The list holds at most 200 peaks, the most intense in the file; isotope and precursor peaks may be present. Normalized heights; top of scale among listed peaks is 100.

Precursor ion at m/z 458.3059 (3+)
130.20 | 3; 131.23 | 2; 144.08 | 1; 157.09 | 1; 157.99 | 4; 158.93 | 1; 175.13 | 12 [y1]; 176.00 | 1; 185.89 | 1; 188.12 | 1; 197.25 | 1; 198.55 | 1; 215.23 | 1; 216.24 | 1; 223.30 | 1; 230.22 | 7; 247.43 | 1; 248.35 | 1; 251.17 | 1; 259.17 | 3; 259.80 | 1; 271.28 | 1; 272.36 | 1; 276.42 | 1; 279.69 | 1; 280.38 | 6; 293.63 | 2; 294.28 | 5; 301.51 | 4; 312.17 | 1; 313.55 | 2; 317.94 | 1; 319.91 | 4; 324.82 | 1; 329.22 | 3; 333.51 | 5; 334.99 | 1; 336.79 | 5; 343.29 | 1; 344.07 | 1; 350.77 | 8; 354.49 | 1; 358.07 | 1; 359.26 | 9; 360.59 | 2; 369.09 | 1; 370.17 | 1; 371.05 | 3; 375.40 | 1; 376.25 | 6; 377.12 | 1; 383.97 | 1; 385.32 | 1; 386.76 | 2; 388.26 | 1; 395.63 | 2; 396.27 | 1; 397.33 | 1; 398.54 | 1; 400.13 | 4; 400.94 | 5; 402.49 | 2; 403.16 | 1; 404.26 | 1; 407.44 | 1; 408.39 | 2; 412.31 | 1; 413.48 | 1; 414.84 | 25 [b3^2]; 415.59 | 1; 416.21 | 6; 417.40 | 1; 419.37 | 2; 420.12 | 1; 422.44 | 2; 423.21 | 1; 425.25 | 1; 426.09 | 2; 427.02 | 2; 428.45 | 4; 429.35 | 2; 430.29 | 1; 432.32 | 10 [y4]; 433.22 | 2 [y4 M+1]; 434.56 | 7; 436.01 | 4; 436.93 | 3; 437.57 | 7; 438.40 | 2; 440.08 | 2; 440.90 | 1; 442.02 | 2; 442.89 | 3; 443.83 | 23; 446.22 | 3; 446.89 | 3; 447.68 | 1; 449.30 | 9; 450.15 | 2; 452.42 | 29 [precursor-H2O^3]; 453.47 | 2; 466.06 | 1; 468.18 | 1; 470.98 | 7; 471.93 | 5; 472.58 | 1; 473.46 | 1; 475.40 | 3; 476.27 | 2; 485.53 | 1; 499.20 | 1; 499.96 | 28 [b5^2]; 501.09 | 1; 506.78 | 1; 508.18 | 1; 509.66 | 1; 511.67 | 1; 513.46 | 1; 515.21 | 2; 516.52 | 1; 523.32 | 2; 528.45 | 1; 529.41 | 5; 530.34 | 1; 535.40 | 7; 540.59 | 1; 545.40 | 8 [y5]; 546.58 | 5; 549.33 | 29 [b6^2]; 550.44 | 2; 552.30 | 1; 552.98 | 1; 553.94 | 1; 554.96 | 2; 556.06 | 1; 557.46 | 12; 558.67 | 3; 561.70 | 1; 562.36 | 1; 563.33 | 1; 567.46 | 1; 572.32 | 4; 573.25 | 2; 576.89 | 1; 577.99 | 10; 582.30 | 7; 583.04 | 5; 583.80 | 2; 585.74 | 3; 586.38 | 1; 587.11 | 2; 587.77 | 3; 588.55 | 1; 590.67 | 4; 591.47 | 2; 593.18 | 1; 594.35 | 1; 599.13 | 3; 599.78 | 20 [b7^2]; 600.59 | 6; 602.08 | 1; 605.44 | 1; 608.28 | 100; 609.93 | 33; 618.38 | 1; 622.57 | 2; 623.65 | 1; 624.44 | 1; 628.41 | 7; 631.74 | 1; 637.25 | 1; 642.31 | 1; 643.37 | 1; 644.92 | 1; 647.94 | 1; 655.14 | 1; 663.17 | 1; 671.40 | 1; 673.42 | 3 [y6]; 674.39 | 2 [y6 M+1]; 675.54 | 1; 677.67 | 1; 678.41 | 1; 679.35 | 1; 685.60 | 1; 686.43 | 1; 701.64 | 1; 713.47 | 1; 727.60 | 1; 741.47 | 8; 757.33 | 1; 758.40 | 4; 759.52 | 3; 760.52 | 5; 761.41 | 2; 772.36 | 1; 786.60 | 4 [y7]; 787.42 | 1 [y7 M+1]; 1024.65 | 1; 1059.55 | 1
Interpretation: [TMT6plex]-K[TMT6plex]LQIGVTR
Conf.: 99%
Mods: a TMT 6/10/11-plex tag on the N-terminus and a TMT 6/10/11-plex tag on K1
Chemical formula: C56[13C]8H115N15[15N]2O15
Calculated mass: 1371.8968 Da
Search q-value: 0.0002
Observed mass: 1371.896 Da
Stretches of unproven order: none

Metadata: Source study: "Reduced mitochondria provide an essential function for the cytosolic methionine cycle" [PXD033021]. organism=Paratrimastix pyriformis. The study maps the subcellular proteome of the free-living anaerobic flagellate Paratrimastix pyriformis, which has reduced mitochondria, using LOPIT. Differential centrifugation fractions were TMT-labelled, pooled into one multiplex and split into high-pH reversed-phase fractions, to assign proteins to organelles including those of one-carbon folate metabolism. Sample details: material: cells; tmt channels: differential centrifugation subcellular fractions (LOPIT). Protein digestion was performed with trypsin. Spectra were recorded on Orbitrap Fusion using CID fragmentation. Fragment tolerance: 0.5 m/z.